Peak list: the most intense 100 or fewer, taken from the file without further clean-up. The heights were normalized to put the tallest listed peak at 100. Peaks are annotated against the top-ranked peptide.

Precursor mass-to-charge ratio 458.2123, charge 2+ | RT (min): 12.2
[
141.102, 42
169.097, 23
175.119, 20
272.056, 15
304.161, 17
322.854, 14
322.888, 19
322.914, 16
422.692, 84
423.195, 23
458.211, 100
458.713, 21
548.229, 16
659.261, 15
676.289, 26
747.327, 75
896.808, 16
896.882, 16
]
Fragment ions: y1 +R 175.119, y2 +E 304.161, y4 +DE 548.229, y5 +Q 676.289, y6 +A 747.327, y7²⁺ +P 422.692, b2 +AP 169.097, y5-NH3 659.261, a2 141.102, prec²⁺ 458.211, y7²⁺ iso1 423.195, prec²⁺ iso1 458.713
Suggested sequence: APAQDEER (near certain)
Modifications: none; Monoisotopic mass: 914.4094 Da; Precursor error: +0.7 ppm; Share of listed intensity explained: 83%; Backbone bonds with an ion: 6 of 7; Protein's organism: Homo sapiens; Observed mass: 914.410 Da; Order not shown by the fragments: D5-E6

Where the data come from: organism=Homo sapiens. Experimental condition: material: serum; depletion: top 12 abundant proteins depleted; extract: Jacalin lectin enrichment (T/Tn glycopeptides), high-pH fractionated. Peptides were produced with trypsin as the protease. The measurements used Orbitrap Fusion as the mass spectrometer and HCD for fragmentation.